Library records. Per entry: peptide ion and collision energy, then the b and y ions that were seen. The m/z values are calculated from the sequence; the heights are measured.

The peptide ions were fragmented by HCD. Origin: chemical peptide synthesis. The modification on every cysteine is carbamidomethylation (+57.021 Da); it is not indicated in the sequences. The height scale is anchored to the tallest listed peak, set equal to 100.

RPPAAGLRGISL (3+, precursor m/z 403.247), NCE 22
538.820 (100.0) <b11++>
495.304 (55.3) <b10++>
219.134 (18.3) <y2>
132.102 (18.1) <y1>
422.251 (13.2) <b4>
715.446 (8.9) <y7>
254.161 (4.6) <b2>
410.251 (4.2) <b8++>
438.762 (4.1) <b9++>
786.483 (4.1) <y8>
493.288 (4.0) <b5>
545.341 (3.5) <y5>
550.310 (3.1) <b6>
658.425 (2.0) <y6>
358.227 (1.8) <y7++>
275.658 (1.6) <b6++>
247.148 (1.3) <b5++>
393.745 (1.3) <y8++>
477.790 (1.2) <y10++>
176.111 (0.8) <b3++>
211.629 (0.5) <b4++>
857.520 (0.5) <y9>

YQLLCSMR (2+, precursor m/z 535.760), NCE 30
779.390 (100.0) <y6>
292.129 (43.3) <b2>
666.306 (39.2) <y5>
553.222 (24.4) <y4>
405.213 (9.4) <b3>
907.449 (7.5) <y7>
393.191 (5.9) <y3>
175.119 (3.5) <y1>
333.657 (1.4) <y5++>
306.159 (1.2) <y2>
454.228 (0.6) <y7++>
390.199 (0.4) <y6++>
277.115 (0.4) <y4++>

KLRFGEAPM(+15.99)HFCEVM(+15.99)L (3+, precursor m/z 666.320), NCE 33
810.377 (100.0) <b13++>
279.137 (65.8) <y2>
132.102 (42.3) <y1>
665.840 (41.1) <b11++>
859.911 (40.8) <b14++>
592.306 (29.9) <b10++>
802.457 (27.4) <b7>
745.855 (23.7) <b12++>
731.420 (20.2) <b6>
401.732 (13.0) <b7++>
450.259 (12.2) <b8++>
523.776 (8.4) <b9++>
398.287 (7.5) <b3>
1046.545 (6.8) <b9>
933.428 (5.3) <b15++>
366.214 (3.8) <b6++>
1183.604 (3.7) <b10>
378.206 (3.4) <y3>
242.186 (2.8) <b2>

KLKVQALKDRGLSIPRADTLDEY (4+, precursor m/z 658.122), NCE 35
182.081 (100.0) <y1>
773.788 (46.5) <b21+++>
816.803 (18.3) <b22+++>
242.186 (17.5) <b2>
664.069 (12.3) <b18+++>
697.751 (10.6) <b19+++>
735.446 (7.5) <b20+++>
370.281 (6.0) <b3>
469.350 (3.2) <b4>
834.462 (2.1) <y22+++>
775.991 (1.9) <b14++>
719.449 (1.7) <b13++>
668.445 (1.4) <b6>
311.124 (1.3) <y2>
1160.179 (1.3) <b21++>
924.976 (1.3) <y16++>
1017.037 (1.2) <y18++>
1024.651 (1.2) <b9>
981.518 (1.1) <y17++>
426.151 (1.1) <y3>
590.880 (1.0) <b10++>
796.768 (1.0) <y21+++>
597.408 (1.0) <b5>
675.933 (0.9) <b12++>
299.208 (0.6) <b5++>

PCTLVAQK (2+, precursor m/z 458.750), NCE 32
147.113 (100.0) <y1>
819.439 (60.2) <y7>
258.091 (33.0) <b2>
346.208 (32.5) <y3>
659.409 (22.5) <y6>
472.222 (17.9) <b4>
359.138 (14.6) <b3>
642.328 (13.1) <b6>
445.277 (11.8) <y4>
410.223 (11.5) <y7++>

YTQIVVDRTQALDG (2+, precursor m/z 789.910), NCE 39
1073.559 (100.0) <y10>
974.490 (70.8) <y9>
760.395 (50.5) <y7>
393.177 (48.8) <b3>
1186.643 (46.3) <y11>
875.422 (36.6) <y8>
265.118 (24.5) <b2>
191.066 (22.3) <y2>
506.261 (16.2) <b4>
1314.701 (9.2) <y12>
1204.632 (8.5) <b10>
1275.669 (7.8) <b11>
304.150 (5.4) <y3>